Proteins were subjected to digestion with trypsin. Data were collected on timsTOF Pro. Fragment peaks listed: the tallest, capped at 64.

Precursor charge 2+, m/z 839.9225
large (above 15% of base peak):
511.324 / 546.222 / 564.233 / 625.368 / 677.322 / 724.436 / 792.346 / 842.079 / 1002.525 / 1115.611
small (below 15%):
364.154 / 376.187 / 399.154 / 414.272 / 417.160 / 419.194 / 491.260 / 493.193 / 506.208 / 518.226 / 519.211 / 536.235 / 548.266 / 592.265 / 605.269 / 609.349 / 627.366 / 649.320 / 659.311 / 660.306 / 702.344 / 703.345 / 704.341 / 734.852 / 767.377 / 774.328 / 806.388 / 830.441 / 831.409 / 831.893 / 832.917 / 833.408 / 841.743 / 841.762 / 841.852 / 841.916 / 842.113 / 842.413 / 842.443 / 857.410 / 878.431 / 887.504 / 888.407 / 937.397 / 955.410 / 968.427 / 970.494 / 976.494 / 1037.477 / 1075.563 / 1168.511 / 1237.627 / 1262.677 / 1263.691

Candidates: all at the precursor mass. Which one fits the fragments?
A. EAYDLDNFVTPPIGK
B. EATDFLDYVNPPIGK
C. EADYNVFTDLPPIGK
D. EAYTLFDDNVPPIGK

B, sequence EATDFLDYVNPPIGK. b and y ions with a match: 5 for A, 14 for B, 3 for C and 6 for D.

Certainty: 0.99
Identified fragments: y5 = 511.324 | y9 = 1002.525 | y6 = 625.368 | b5-H2O = 546.222 | b5 = 564.233 | y10 = 1115.611 | b6 = 677.322 | y7 = 724.436 | b7 = 792.346 | y8 = 887.504 | y4 = 414.272 | a5 = 536.235 | b6-H2O = 659.311 | internal-DFL = 376.187 | b8-H2O = 937.397 | p-NH3^2+ = 831.409 | b7-H2O = 774.328 | y11 13C = 1263.691 | b10 = 1168.511 | y11 = 1262.677 | b4 = 417.160 | a6 = 649.320 | b8 = 955.410 | b4-H2O = 399.154
Further peaks fit a co-eluting peptide: WVDGFVVAVEADSSAK [z=2] - b5 = 605.269 | b6 = 704.341 | y8 = 806.388 | y10 = 976.494 | y11 = 1075.563